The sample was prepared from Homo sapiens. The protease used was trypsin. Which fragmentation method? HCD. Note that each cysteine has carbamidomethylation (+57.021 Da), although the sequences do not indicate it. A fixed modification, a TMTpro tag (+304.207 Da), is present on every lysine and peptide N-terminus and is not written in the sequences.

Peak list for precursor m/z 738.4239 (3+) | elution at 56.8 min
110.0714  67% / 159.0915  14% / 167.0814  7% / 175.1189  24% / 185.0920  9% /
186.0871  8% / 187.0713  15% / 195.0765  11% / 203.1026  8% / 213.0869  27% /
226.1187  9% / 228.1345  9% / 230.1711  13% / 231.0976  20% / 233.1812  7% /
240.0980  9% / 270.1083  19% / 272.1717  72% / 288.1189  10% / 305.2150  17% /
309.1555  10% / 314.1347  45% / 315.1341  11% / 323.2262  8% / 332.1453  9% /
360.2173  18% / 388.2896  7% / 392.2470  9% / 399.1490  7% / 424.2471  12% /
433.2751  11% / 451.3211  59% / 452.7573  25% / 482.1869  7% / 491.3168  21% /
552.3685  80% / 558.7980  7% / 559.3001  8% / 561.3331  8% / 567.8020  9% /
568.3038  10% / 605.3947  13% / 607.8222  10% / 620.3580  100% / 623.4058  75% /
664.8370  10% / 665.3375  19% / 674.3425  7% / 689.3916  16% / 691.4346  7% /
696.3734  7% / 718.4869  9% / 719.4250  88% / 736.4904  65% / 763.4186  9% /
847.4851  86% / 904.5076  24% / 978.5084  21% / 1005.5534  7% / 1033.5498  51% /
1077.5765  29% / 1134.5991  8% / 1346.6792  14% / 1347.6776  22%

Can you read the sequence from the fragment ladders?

The uncharged mass of the precursor at m/z 738.4239 (3+) is 2212.250 Da.

The y-ion series, read from the C-terminus, with a start of 19.018 (water plus a proton):
y1 451.3211: +432.3033 = K(+304.21)
y2 552.3685: +101.0474 = T
y3 623.4058: +71.0373 = A
y4 736.4904: +113.0846 = L/I
From the last y ion to the whole peptide (MH+): 1476.77 = residues left unassigned

Series: b; read from: N-terminus; start: a proton (1.007):
b1 392.2470: +391.2397 = S with the terminal +304.21
b2 491.3168: +99.0698 = V
b3 620.3580: +129.0412 = E
b4 719.4250: +99.0670 = V
b5 847.4851: +128.0601 = Q
b6 904.5076: +57.0225 = G
b7 1033.5498: +129.0422 = E
b8 1134.5991: +101.0493 = T

From b 1134.5991, y 736.4904 and the neutral mass: 343.17 = residues left unassigned

Putting the steps together: SVEVQGET[343.17]LATK. This is not a full sequence. Mass does not tell L from I, so L stands for either.

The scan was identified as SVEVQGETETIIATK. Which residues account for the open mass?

The gap of 343.17 is ETI, calculated 343.174.
The whole peptide comes to 2212.245 Da, against 2212.250 measured.

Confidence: 99%
Annotated peaks:
ion	m/z
QG internal	186.0871
GE internal	187.0713
ET-CO internal	203.1026
ET-H2O internal	213.0869
VQ internal	228.1345
ET internal	231.0976
GET-H2O internal	270.1083
GET internal	288.1189
whole tag	305.2150
TET-H2O internal	314.1347
TET internal	332.1453
b1	392.2470
y1	451.3211
b2	491.3168
y2	552.3685
y3-H2O	605.3947
b3	620.3580
y3	623.4058
a4	691.4346
b4	719.4250
y4	736.4904
b5	847.4851
b6	904.5076
a7	1005.5534
b7	1033.5498
b8	1134.5991
b10-H2O	1346.6792
b10-H2O isotope	1347.6776